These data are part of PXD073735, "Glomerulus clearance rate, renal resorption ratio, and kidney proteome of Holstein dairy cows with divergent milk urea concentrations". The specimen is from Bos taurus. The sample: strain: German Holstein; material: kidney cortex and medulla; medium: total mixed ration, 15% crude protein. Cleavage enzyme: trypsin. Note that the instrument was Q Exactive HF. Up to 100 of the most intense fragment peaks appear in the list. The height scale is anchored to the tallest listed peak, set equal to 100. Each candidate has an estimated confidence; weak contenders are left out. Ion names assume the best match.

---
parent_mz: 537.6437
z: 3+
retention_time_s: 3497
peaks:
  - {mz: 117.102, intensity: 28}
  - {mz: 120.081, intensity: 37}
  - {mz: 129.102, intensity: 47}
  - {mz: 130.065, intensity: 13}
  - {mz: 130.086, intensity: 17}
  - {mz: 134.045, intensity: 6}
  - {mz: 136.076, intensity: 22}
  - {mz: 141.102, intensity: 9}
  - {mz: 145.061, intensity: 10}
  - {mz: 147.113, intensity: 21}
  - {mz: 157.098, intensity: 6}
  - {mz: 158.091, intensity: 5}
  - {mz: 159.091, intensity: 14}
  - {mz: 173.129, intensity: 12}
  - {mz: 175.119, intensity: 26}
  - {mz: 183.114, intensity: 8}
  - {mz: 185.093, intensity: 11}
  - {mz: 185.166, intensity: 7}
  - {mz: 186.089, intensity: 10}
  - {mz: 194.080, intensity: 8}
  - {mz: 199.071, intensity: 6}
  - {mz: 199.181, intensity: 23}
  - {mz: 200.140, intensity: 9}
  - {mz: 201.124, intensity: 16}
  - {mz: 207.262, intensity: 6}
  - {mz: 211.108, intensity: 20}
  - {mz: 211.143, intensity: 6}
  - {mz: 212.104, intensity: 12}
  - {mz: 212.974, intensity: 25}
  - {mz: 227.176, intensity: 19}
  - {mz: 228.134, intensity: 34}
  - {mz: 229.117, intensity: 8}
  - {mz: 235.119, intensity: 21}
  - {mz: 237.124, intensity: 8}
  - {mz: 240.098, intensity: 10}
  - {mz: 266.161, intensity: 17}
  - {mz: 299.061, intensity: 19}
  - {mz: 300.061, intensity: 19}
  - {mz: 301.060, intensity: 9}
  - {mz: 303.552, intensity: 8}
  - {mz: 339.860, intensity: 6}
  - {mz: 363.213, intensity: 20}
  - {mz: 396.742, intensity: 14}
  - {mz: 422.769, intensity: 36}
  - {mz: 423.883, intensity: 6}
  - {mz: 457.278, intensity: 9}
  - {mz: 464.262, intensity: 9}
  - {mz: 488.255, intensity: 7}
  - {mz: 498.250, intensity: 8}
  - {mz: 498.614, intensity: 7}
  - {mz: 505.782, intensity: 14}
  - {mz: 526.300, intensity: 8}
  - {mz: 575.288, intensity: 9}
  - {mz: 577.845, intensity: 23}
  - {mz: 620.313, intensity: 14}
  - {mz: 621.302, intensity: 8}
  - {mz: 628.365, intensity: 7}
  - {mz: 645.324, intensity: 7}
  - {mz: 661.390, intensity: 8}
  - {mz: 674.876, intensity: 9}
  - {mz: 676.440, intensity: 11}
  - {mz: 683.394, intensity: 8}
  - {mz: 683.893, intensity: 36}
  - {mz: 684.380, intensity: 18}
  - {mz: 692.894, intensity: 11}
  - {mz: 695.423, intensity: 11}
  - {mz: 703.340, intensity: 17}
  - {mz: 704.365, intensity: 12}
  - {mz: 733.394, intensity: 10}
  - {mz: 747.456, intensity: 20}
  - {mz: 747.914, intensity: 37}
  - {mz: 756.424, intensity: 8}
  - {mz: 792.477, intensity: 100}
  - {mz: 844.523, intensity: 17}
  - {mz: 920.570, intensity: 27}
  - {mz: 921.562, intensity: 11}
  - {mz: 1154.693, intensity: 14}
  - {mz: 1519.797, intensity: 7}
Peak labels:
120.08	immonium F
158.09	y1-NH3
175.12	y1
200.14	a2
211.11	b2-NH3
228.13	b2
363.21	int. PHK
396.74	y6++
464.26	int. TPHK
577.85	y9++
628.37	y10++
683.39	y11-H2O++
695.42	y5
747.91	y12-NH3++
756.42	y12++
792.48	y6
920.57	y7
1154.69	y9
Sequence: VQQTPHKPFLLFR, 0.99
Monoisotopic mass: 1609.9093 Da | Mass error: -0.0 ppm | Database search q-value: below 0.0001 | From protein: long-chain-fatty-acid--CoA ligase (SLC27A2, F1MQP2) | Residues: 63-75 | Protein's organism: Bos taurus | Measured neutral mass: 1609.909 Da | Residues whose order the peaks leave open: P5-H6, F9-F12